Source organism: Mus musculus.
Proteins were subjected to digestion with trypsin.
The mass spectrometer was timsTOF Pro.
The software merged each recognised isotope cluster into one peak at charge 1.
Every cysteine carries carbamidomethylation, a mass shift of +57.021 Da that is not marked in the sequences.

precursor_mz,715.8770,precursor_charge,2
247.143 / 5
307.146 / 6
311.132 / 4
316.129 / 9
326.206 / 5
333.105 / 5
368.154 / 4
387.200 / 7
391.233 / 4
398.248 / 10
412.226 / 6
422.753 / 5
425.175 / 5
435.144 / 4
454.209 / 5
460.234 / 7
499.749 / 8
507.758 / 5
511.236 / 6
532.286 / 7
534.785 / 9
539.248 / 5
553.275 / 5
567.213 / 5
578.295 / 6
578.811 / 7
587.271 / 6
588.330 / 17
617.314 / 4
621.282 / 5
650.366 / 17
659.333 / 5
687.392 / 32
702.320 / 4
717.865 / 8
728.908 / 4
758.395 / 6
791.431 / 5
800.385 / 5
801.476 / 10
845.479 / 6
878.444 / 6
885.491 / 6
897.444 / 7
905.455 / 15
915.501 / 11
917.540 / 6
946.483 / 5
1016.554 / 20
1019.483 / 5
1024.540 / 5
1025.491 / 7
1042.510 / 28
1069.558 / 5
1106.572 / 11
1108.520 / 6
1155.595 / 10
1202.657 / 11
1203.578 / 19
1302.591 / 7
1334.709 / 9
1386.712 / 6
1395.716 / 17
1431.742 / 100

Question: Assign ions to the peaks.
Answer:
316.13 b3
460.23 y4
534.79 b10++
588.33 y5
687.39 y6
915.50 y8
1016.55 y9
1202.66 y11

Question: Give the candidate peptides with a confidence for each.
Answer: {"PMSVTDIVKPGMR": 0.98}